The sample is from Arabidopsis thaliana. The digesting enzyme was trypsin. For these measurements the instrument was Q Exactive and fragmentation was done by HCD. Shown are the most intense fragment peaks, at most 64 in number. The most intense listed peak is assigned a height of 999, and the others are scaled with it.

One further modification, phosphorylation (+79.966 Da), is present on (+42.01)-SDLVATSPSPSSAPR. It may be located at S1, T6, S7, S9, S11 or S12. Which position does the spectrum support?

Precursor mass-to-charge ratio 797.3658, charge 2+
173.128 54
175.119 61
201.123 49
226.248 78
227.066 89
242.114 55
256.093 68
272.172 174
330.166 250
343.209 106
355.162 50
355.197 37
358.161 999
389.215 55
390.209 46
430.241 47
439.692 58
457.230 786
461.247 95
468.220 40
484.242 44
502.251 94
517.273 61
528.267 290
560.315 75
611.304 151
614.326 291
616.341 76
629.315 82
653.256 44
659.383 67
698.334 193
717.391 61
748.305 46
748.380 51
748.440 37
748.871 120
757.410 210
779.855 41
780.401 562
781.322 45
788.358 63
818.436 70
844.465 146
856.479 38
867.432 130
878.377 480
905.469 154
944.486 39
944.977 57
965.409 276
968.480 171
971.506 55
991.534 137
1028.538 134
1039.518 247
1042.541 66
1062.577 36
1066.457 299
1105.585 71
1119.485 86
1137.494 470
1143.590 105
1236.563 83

The ion evidence from y8^2 at 439.692, y7 at 781.322 and y8 at 878.377 matches a modified S9 and not a modification on S7. The assignment to S9 agrees with y5 at 517.273 and y6 at 614.326, while the assignment to S11 does not. b6 at 629.315, y8 at 878.377 and y9 at 965.409 can be explained by S9 but not by T6. Result: site S9, (+42.01)-SDLVATSPS(+79.97)PSSAPR.

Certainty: very strong, 99%
Ions assigned:
y1 175.12
y2 272.17
y3 343.21
y4 430.24
y5 517.27
y6 614.33
y7 781.32
y8 878.38
y8^2 439.69
y9 965.41
y10 1066.46
y11 1137.49
y12 1236.56
b3 358.16
b4 457.23
b5 528.27
b6 629.32
y8-98 780.40
y9-98 867.43
y10-98 968.48
y11-98 1039.52
y11-18 1119.49
b2-18 227.07
b6-18 611.30
b7-18 698.33
a3 330.17
precursor-98^2 748.38
precursor-18^2 788.36